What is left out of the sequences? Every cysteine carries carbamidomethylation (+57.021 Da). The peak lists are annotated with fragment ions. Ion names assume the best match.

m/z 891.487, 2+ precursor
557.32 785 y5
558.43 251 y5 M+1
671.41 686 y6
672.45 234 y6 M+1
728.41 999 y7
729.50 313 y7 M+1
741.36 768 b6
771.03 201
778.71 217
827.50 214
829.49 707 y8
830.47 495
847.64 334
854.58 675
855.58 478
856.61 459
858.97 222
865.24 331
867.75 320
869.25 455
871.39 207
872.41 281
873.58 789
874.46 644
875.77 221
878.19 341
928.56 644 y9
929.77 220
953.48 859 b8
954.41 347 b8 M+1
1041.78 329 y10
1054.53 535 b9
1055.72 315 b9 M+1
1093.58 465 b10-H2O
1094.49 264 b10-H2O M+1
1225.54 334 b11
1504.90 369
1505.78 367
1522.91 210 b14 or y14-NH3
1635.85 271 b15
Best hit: (fo)-VDQIQEIVTGNPTVIK
Estimated probability: 90%
Modifications: formylation on the N-terminus | Formula: C78H132N20O27 | Monoisotopic mass: 1780.9571 Da | Share of listed intensity explained: 54% | Cleavages seen: 7 of 15 | Protein's organism: Homo sapiens | Precursor neutral mass: 1780.959 Da | Order not shown by the fragments: V1-E6, P12-I15

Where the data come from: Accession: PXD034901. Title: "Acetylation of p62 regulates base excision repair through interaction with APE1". The sample was obtained from Homo sapiens. The sample: material: cells; genotype: Flag-p62 K264Q (acetylation-mimic) expression; treatment: pull-down bait Flag-p62-K264Q; extract: Flag-M2 affinity purification. Proteins were proteolysed with trypsin. The measurements used LTQ Orbitrap Elite as the mass spectrometer and CID for fragmentation. Fragment masses are of low resolution, good to about 0.5 m/z.